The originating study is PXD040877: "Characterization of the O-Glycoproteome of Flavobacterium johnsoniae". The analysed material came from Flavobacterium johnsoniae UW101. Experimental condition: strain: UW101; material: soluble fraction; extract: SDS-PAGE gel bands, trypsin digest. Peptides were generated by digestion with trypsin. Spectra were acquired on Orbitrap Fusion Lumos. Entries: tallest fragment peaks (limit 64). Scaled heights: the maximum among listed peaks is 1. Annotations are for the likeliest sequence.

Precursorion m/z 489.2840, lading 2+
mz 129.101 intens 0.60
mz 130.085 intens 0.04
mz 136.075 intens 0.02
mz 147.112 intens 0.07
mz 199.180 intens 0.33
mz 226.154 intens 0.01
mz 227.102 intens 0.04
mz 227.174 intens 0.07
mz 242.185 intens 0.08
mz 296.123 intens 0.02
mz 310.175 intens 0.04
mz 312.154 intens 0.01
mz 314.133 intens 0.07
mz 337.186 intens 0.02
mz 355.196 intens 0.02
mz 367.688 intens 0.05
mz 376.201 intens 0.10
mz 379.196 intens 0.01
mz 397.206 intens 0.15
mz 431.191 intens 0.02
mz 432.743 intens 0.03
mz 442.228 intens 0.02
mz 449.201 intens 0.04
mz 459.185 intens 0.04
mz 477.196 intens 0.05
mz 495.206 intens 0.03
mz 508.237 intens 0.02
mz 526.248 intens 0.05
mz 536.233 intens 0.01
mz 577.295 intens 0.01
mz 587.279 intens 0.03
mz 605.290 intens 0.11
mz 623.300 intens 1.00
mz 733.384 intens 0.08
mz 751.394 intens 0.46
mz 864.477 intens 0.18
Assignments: y1 (147.112); y2 (310.175); y3 (397.206); y4 (526.248); y5 (623.300); y5^2 (312.154); y6 (751.394); y6^2 (376.201); y7 (864.477); y7^2 (432.743); b2 (227.174); y1-H2O (129.101); y1-NH3 (130.085); y3-H2O (379.196); y4-H2O (508.237); y5-H2O (605.290); y6-H2O (733.384); y6-NH3^2 (367.688); a2 (199.180); int(KP) (226.154); int(PE) (227.102); int(LK) (242.185); int(PES-H2O) (296.123); int(PES) (314.133); int(KPE-H2O) (337.186); int(KPE) (355.196); int(KPES) (442.228); int(PESY) (477.196); immonium Y (136.075)
Interpretation: ILKPESYK
Assignment confidence: 99%
Formula: C46H76N10O13
Mass error: -6.0 ppm
Matched intensity: 96%
Bond coverage: 7 of 7
Stretches of unproven order: none